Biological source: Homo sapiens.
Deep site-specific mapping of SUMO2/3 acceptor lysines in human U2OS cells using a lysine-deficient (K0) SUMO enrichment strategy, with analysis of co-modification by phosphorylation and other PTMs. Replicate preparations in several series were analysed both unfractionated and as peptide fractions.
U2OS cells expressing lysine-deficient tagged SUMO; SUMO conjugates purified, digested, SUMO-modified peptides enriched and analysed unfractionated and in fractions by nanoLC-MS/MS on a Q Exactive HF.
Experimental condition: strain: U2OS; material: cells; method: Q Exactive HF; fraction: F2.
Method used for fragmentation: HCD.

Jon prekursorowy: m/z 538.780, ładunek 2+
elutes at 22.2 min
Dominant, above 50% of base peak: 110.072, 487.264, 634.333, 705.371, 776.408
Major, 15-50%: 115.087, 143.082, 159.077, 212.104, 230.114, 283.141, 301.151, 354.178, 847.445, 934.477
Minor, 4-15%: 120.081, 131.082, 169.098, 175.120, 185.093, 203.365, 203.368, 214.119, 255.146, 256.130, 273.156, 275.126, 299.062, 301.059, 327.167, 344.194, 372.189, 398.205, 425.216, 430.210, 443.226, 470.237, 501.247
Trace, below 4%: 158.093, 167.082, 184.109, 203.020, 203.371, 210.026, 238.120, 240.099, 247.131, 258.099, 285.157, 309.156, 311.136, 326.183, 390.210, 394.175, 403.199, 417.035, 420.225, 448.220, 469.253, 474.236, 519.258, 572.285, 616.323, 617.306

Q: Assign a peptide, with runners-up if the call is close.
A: AASAAAFPSQR, secure

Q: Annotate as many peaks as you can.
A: 115.087 is a2+ | 120.081 is immonium F | 131.082 is AS-CO internal | 143.082 is b2+ | 158.093 is y1-NH3+ | 159.077 is AS internal | 167.082 is PS-H2O internal | 175.120 is y1+ | 185.093 is PS internal | 212.104 is b3-H2O+ | 214.119 is AAA internal | 230.114 is b3+ | 273.156 is a4+ | 283.141 is b4-H2O+ | 301.151 is b4+ | 309.156 is y5-NH3++ | 344.194 is a5+ | 354.178 is b5-H2O+ | 372.189 is b5+ | 390.210 is y3+ | 403.199 is AFPS internal | 425.216 is b6-H2O+ | 443.226 is b6+ | 469.253 is y4-H2O+ | 470.237 is y4-NH3+ | 487.264 is y4+ | 572.285 is b7-H2O+ | 616.323 is y5-H2O+ | 617.306 is y5-NH3+ | 634.333 is y5+ | 705.371 is y6+ | 776.408 is y7+ | 847.445 is y8+ | 934.477 is y9+

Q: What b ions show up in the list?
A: b2, b3, b4, b5 and b6.

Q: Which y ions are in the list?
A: y1, y3, y4, y5, y6, y7, y8 and y9.